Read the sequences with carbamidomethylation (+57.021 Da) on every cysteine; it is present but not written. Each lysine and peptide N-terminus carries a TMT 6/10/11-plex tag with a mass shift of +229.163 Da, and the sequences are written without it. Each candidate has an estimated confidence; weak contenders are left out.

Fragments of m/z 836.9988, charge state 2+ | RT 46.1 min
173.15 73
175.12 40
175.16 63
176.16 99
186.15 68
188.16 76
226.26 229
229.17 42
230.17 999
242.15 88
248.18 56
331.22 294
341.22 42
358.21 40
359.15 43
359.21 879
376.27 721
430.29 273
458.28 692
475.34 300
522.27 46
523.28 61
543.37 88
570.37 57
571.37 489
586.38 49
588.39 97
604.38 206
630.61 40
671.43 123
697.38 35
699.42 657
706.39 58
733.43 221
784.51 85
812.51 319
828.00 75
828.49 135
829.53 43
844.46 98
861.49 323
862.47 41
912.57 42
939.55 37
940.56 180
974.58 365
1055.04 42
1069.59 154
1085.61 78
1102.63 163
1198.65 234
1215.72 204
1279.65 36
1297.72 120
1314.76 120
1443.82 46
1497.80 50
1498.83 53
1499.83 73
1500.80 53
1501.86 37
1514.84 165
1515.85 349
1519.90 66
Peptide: EVLQLQEEVK
Match confidence: high
PTMs: only the fixed ones | Elemental formula: C69[13C]8H131N15[15N]2O23 | Theoretical neutral mass: 1671.9813 Da | Mass error: +1.1 ppm | Explained intensity: 78% | From protein: Small ribosomal subunit protein mS26 (MRPS26, Q9BYN8) | Residues: 156-165 | Protein's organism: Homo sapiens | Neutral mass: 1671.983 Da | Residues the ladder does not order: none
Assignments: 230.17 = intact tag, 242.15 = int. LQ, 331.22 = a1, 341.22 = int. VLQ, 359.21 = b1, 376.27 = y1, 430.29 = a2, 458.28 = b2, 475.34 = y2, 543.37 = a3, 571.37 = b3, 586.38 = y3-H2O, 604.38 = y3, 671.43 = a4, 699.42 = b4, 733.43 = y4, 812.51 = b5, 828.00 = precursor-H2O^2, 828.49 = precursor-NH3^2, 844.46 = y5-NH3, 861.49 = y5, 912.57 = a6, 940.56 = b6, 974.58 = y6, 1069.59 = b7, 1085.61 = y7-NH3, 1102.63 = y7, 1198.65 = b8, 1215.72 = y8, 1297.72 = b9, 1314.76 = y9

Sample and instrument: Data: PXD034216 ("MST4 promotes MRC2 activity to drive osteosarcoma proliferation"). Organism(s): Homo sapiens. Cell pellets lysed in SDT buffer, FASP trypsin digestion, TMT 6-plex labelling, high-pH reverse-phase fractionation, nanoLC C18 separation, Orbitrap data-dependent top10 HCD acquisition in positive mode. Recorded for this sample: strain: SaOS-2; material: osteosarcoma cells; tmt mix: MST4 overexpression and empty vector control, three replicates each. The sample was digested using trypsin. Tandem mass spectra were obtained on Orbitrap Fusion by means of HCD fragmentation.